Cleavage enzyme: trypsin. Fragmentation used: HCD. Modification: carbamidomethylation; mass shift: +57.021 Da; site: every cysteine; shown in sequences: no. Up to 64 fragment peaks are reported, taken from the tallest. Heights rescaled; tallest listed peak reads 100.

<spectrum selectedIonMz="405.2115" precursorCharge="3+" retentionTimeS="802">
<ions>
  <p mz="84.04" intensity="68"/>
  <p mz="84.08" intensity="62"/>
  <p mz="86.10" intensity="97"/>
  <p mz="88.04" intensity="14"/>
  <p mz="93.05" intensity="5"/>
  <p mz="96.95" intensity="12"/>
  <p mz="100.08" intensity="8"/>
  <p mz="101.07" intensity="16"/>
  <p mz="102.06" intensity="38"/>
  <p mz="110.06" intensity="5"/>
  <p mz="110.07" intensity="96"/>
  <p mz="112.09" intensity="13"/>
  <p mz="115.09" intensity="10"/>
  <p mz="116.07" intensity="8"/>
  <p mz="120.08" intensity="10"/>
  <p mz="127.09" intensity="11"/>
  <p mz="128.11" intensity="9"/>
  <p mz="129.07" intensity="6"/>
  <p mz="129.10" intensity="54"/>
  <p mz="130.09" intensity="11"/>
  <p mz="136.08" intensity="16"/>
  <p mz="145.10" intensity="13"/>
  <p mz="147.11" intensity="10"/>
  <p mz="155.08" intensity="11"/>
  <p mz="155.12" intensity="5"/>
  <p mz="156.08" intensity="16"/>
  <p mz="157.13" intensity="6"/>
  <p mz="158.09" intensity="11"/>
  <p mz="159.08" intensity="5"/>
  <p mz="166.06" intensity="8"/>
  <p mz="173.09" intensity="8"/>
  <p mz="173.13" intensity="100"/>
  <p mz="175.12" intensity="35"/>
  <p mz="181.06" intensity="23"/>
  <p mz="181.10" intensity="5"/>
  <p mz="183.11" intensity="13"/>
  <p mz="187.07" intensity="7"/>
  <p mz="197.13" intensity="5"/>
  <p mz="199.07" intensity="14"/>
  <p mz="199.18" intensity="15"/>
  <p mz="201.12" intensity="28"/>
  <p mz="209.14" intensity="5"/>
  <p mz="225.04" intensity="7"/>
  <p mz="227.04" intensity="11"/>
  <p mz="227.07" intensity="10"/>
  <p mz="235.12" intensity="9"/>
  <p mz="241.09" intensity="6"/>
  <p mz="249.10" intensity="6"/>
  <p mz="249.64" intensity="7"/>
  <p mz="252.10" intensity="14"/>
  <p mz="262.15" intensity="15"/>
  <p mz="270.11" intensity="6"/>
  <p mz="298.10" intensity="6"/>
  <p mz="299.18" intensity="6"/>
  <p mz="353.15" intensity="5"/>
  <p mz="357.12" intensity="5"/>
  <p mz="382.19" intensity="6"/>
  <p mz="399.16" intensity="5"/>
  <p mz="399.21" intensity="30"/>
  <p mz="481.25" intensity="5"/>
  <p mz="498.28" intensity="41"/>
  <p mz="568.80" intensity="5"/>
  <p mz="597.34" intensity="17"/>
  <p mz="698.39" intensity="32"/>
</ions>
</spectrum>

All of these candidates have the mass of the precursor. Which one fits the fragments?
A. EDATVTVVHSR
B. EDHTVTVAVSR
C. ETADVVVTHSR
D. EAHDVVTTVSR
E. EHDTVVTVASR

Best fit: A
Matched b and y ions: 8 for A, 2 for B, 4 for C, 2 for D and 2 for E.

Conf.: very high
Ion assignments:
| m/z | ion |
|---|---|
| 84.04 | imm. E-H2O |
| 88.04 | imm. D |
| 102.06 | a1 |
| 110.07 | imm. H |
| 112.09 | imm. R-NH3 |
| 158.09 | y1-NH3 |
| 175.12 | y1 |
| 227.07 | b2-H2O |
| 249.64 | y4^2 |
| 262.15 | y2 |
| 298.10 | b3-H2O |
| 299.18 | y5^2 |
| 382.19 | y3-NH3 |
| 399.21 | y3 |
| 481.25 | y4-NH3 |
| 498.28 | y4 |
| 597.34 | y5 |
| 698.39 | y6 |